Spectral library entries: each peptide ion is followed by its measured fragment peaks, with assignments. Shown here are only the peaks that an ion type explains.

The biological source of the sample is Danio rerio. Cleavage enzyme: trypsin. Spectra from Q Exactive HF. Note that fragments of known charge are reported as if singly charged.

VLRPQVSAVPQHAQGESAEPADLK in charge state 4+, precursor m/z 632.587
185.1656 10 a2
213.1605 4 b2
226.1190 11 int. PQ
260.1974 31 y2
284.1249 18 int. PAD
347.2266 6 b6^2
363.1780 9 int. PQH
369.2622 4 b3
375.2235 4 y3
397.2082 7 int. PADL
434.2124 6 int. PQHA
543.3148 59 y5
562.2755 9 int. PQHAQ
594.3731 47 b5
665.4474 10 a6
672.3549 5 y6
693.4404 15 b6
743.3931 4 y7
762.4619 36 b7-H2O
780.4745 13 b7
823.5153 17 a8
830.4240 15 y8
833.4988 21 b8-H2O
838.9115 5 y16^2
851.5120 100 b8
922.5845 5 a9
950.5781 19 b9
1016.4889 17 y10
1127.5239 8 y11-NH3
1144.5457 8 y11
1215.5840 17 y12
1352.6436 33 y13
1577.7546 94 y15
1747.8661 6 y17
1834.8979 6 y18
2315.1658 4 y22
Conf.: almost certain